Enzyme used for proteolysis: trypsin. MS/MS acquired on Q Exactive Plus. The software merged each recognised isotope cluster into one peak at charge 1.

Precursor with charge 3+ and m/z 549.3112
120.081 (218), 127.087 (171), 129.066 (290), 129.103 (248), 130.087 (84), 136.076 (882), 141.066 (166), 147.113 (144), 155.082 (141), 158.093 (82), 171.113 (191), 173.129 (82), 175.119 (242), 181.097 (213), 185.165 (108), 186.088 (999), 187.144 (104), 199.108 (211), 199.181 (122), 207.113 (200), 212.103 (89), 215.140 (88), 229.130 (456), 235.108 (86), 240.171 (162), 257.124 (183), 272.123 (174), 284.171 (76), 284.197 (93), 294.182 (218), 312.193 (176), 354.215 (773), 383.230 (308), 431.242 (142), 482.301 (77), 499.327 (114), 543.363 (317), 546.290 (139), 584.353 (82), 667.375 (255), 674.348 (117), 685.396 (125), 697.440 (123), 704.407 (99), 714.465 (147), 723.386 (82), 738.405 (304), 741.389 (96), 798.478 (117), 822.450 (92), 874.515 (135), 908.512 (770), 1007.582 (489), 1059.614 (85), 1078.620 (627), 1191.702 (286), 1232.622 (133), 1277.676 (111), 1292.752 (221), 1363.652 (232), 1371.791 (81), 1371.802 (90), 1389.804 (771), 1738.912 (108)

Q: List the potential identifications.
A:
1) AGGAPTLAVGIAHVFHK | 99%

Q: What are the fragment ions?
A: imm F (120.081), b2 (129.066), y1-H2O (129.103), y1-NH3 (130.087), y1 (147.113), a3 (158.093), int. AV (171.113), int. PT-H2O (181.097), b3 (186.088), int. TL-CO (187.144), int. PT (199.108), int. TL (215.140), a4 (229.130), b4 (257.124), y2 (284.171), int. LAV (284.197), int. PTL-H2O (294.182), int. PTL (312.193), int. APTL (383.230), y3 (431.242), int. PTLAV (482.301), y5 (667.375), y9 (1007.582), y10 (1078.620), y11 (1191.702), y12 (1292.752), y13-H2O (1371.791), y13 (1389.804)

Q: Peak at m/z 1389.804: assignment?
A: m/z 1389.804 is y13: the last 13 residues (PTLAVGIAHVFHK), charge 1+.

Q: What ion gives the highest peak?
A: m/z 186.088 is labelled b3, which refers to the first 3 residues (AGG), charge 1+.

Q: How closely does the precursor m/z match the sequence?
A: The mass error is +1.1 ppm, as the calculated m/z is 549.3106.